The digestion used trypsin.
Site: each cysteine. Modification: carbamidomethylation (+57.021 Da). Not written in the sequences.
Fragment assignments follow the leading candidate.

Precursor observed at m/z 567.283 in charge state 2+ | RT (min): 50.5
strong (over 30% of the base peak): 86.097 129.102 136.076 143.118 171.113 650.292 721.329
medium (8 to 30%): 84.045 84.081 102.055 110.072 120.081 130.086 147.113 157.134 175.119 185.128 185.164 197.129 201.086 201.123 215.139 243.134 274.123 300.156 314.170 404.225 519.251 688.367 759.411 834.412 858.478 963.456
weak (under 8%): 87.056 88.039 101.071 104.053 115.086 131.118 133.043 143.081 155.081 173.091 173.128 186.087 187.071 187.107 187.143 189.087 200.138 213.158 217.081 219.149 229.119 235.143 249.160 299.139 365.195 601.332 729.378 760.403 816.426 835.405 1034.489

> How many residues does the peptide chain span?
It has 11 residues.

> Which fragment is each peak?
175.119	y1+ +R
404.225	y4+ +AAS
519.251	y5+ +D
650.292	y6+ +M
721.329	y7+ +A
834.412	y8+ +L
963.456	y9+ +E
1034.489	y10+ +A
171.113	b2+ +VA
300.156	b3+ +E
143.118	a2+
115.086	internal AA-CO
143.081	internal AA
157.134	internal LA-CO
173.091	internal AE-CO
185.128	internal LA
187.071	internal DA
201.086	internal AE
215.139	internal EL-CO
243.134	internal EL
314.170	internal AEL
84.045	immonium E-H2O
86.097	immonium L/I
88.039	immonium D
102.055	immonium E
104.053	immonium M

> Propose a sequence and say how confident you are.
VAELAMDAASR (0.99)

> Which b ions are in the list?
b2 and b3.